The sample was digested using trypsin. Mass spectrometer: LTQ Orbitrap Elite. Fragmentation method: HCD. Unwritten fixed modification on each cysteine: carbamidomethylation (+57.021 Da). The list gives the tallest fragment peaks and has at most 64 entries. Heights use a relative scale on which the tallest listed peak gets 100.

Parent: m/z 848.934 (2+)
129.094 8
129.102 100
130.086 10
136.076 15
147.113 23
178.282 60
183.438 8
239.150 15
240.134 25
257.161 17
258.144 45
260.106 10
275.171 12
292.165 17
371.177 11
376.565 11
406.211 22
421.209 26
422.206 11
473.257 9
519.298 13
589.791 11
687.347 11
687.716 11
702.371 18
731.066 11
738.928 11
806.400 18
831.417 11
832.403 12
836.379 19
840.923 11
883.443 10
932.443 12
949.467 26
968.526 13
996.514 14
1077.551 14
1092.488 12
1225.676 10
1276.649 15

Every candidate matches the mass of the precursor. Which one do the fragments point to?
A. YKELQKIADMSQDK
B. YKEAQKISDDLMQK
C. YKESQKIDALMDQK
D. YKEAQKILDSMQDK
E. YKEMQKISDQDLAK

B = YKEAQKISDDLMQK. Compare the matched b and y ions: 4 for A, 11 for B, 5 for C, 7 for D and 4 for E.

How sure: 99%
Ion assignments: {"y_1+": 147.113, "y_2+": 275.171, "y_3+": 406.211, "y_4+": 519.298, "y_7+": 836.379, "y_8+": 949.467, "y_9+": 1077.551, "y_11+": 1276.649, "b_2+": 292.165, "b_3+": 421.209, "b_10++": 589.791, "y_1-H2O+": 129.102, "y_1-NH3+": 130.086, "y_2-H2O+": 257.161, "y_2-NH3+": 258.144, "y_8-NH3+": 932.443, "Y immonium": 136.076}